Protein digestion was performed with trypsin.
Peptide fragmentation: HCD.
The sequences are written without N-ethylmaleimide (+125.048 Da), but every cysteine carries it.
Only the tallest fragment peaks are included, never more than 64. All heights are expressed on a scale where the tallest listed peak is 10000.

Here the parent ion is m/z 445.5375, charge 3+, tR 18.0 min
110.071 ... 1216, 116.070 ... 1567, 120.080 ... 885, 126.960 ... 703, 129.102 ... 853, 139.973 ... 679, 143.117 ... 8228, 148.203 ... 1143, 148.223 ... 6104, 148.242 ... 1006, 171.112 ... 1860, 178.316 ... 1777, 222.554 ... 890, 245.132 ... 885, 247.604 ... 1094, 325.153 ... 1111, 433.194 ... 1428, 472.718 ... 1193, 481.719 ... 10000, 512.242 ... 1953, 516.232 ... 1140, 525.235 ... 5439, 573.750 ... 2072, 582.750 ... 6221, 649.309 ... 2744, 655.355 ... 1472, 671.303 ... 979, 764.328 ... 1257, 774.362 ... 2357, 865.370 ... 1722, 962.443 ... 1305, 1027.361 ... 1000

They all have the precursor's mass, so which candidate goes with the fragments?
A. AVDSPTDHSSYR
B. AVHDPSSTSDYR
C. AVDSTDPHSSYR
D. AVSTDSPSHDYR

A. Counting the matched b and y ions gives 11 for A, 2 for B, 8 for C and 3 for D.

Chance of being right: 0.99
Interpreted peaks: y4 at 512.242, y5 at 649.309, y5^2+ at 325.153, y6 at 764.328, y7 at 865.370, y7^2+ at 433.194, y8 at 962.443, y8^2+ at 481.719, y9^2+ at 525.235, y10^2+ at 582.750, b2 at 171.112, y8-H2O^2+ at 472.718, y9-H2O^2+ at 516.232, y10-H2O^2+ at 573.750, a2 at 143.117, Imm-H at 110.071